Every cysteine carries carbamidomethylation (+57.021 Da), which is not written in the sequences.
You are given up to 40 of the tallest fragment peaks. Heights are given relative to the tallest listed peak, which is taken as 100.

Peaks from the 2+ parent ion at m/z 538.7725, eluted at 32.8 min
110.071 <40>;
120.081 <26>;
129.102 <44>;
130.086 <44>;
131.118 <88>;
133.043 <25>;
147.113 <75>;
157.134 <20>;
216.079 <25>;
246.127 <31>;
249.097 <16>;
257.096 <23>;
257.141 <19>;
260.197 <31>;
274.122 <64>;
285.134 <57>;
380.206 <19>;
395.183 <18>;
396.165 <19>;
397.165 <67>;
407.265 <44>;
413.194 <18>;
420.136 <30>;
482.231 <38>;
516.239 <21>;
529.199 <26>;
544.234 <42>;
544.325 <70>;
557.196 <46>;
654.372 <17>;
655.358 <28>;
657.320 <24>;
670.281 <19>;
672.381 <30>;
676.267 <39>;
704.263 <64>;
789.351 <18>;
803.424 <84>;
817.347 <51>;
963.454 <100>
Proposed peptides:
#1 ICMQHFLK: near certain
Error: -0.2 ppm; Share of listed intensity explained: 73%; Cleavages seen: 7 of 7; Measured neutral mass: 1075.530 Da
Labelled peaks: imm H (110.071), imm F (120.081), y_1-H2O (129.102), y_1-NH3 (130.086), imm C(cam) (133.043), y_1 (147.113), a_2 (246.127), int(HF-CO) (257.141), y_2 (260.197), b_2 (274.122), int(HF) (285.134), int(MQH) (397.165), y_3 (407.265), int(QHF) (413.194), int(CMQ) (420.136), y_7++ (482.231), int(MQHF) (544.234), y_4 (544.325), int(CMQH) (557.196), y_5-NH3 (655.358), b_5 (670.281), y_5 (672.381), a_6 (789.351), y_6 (803.424), b_6 (817.347), y_7 (963.454)

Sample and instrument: Sample conditions: run type: standard. Fragmentation was done with HCD. These are synthetic peptides, not a digest.